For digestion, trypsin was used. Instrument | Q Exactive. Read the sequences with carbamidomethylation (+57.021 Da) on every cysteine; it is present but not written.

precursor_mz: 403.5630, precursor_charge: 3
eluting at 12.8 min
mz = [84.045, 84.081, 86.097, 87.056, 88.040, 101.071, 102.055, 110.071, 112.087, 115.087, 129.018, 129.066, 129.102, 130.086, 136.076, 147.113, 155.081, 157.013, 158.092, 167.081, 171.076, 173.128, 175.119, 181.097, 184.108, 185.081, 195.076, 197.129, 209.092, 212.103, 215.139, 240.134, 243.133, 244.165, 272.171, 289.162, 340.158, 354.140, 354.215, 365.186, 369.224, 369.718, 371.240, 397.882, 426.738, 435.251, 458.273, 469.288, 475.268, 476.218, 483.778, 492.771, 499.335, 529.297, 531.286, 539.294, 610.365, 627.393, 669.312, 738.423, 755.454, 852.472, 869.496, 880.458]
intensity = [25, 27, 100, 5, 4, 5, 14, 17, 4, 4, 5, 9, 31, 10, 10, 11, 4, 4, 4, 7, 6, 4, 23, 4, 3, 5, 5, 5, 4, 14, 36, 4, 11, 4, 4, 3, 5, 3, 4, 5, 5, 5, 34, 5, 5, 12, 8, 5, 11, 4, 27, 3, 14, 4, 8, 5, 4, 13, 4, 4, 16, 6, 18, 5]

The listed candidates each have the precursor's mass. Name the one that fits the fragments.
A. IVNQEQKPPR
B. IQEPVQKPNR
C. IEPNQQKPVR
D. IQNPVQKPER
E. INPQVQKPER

Option C. The counts of b and y ions that match are 3 for A, 2 for B, 9 for C, 1 for D and 1 for E.

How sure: 99%
Explained peaks:
- y1, 175.119
- y3, 371.240
- y4, 499.335
- y5, 627.393
- y6, 755.454
- y7, 869.496
- y7++, 435.251
- y8++, 483.778
- b2, 243.133
- y1-NH3, 158.092
- y3-NH3, 354.215
- y5-NH3, 610.365
- y6-NH3, 738.423
- y6-NH3++, 369.718
- y7-NH3, 852.472
- y7-NH3++, 426.738
- y8-NH3++, 475.268
- y9-H2O++, 539.294
- a2, 215.139
- int PN-CO, 184.108
- int PV, 197.129
- int PN, 212.103
- Imm-E-H2O, 84.045
- Imm-K-NH3, 84.081
- Imm-L/I, 86.097
- Imm-N, 87.056
- Imm-Q, 101.071
- Imm-E, 102.055
- Imm-R-NH3, 112.087